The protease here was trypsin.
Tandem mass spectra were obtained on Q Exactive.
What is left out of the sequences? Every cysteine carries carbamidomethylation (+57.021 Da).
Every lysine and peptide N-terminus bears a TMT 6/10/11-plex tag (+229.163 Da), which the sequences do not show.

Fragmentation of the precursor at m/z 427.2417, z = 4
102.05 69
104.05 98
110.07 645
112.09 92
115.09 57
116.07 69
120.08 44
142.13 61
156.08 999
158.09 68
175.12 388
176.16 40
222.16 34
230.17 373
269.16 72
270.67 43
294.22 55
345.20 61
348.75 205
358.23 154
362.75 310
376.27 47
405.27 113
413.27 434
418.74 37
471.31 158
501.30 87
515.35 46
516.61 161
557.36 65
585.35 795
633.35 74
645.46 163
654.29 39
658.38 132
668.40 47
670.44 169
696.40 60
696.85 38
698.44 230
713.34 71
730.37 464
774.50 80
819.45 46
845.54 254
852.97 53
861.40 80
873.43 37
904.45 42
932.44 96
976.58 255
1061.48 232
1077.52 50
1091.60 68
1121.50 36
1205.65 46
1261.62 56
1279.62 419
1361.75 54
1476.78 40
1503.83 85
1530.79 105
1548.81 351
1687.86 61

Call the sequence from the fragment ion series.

Precursor at m/z 427.2417 and 4+, hence neutral mass 1704.938 Da.

y ladder from the C-terminus, baseline water + proton = 19.018:
y1 175.12: +156.10 = R
y3 645.46: +470.34 = a gap that fits K(+229.16) + L/I (order open)
y4 774.50: +129.04 = E
y5 845.54: +71.04 = A
y6 976.58: +131.04 = M
y7 1091.60: +115.02 = D
y8 1205.65: +114.05 = N
y9 1361.75: +156.10 = R
Delta mass, final y ion to intact peptide (MH+): 344.19 = D with the terminal +229.16

b ladder (N-terminus first), start = proton (1.007):
b1 345.20: +344.19 = D with the terminal +229.16
b2 501.30: +156.10 = R
b4 730.37: +229.07 = a gap that fits D + N (order open)
b5 861.40: +131.03 = M
b6 932.44: +71.04 = A
b7 1061.48: +129.04 = E
Gap between the last b ion and the whole peptide (MH+, less water): 626.45 = a gap that this step does not resolve

Combined: DRNDMAE[470.34]R. These steps give only the mass of each gap.

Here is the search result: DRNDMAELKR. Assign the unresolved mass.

LK[+229.1629] weighs 470.342, for the gap of 470.34.
Calculated mass 1704.935 Da; observed 1704.938 Da.

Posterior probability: 99%
Identified fragments:
| m/z | ion |
|---|---|
| 102.05 | E immonium |
| 104.05 | M immonium |
| 112.09 | R-NH3 immonium |
| 158.09 | y1-NH3 |
| 175.12 | y1 |
| 230.17 | tag ion |
| 345.20 | b1 |
| 501.30 | b2 |
| 515.35 | y2-NH3 |
| 645.46 | y3 |
| 713.34 | b4-NH3 |
| 730.37 | b4 |
| 774.50 | y4 |
| 845.54 | y5 |
| 861.40 | b5 |
| 904.45 | a6 |
| 932.44 | b6 |
| 976.58 | y6 |
| 1061.48 | b7 |
| 1091.60 | y7 |
| 1205.65 | y8 |
| 1361.75 | y9 |